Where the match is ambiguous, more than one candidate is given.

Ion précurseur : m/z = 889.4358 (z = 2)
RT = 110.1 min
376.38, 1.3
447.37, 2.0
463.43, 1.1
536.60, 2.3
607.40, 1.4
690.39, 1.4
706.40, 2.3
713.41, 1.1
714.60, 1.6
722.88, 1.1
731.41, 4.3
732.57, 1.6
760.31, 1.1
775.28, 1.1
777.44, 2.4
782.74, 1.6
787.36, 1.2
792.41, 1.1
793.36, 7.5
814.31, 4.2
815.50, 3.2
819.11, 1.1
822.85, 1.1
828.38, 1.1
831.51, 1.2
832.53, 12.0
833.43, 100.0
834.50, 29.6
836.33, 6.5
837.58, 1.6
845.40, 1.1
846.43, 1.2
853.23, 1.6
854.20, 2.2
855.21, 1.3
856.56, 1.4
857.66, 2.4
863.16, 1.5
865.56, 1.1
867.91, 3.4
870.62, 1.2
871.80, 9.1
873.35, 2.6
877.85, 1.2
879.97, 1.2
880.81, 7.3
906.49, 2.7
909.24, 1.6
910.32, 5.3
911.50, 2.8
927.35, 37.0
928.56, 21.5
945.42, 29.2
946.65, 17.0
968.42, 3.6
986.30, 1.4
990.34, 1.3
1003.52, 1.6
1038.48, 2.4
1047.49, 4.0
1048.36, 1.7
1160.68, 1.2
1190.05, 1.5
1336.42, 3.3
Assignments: 833.43 -> y5; 1047.49 -> y7 +TI; 731.41 -> b6; 832.53 -> b7 +T; 945.42 -> b8 +I; 814.31 -> b7-H2O; 927.35 -> b8-H2O; 732.57 -> b6 iso1; 834.50 -> y5 iso1; 1048.36 -> y7 iso1
Candidate: DVNEC[Carbamidomethyl]LTIPEAC[Carbamidomethyl]K[TMT6plex] (confidence 99%)
Backbone bonds with an ion: 3 of 12; From protein: EGF-containing fibulin-like extracellular matrix protein 2 (Efemp2, Q9WVJ9); Protein's organism: Mus musculus; Observed mass: 1776.857 Da

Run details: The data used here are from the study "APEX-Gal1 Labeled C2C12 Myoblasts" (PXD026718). The sample was obtained from Mus musculus. Sample details: strain: C2C12; material: myoblast cells; treatment: APEX-galectin-1 proximity labeling; extract: streptavidin enrichment of biotinylated proteins. Protein digestion was performed with trypsin. The measurements used Orbitrap Fusion as the mass spectrometer and CID for fragmentation. Fragments were measured at unit resolution, so match them within 0.5 m/z.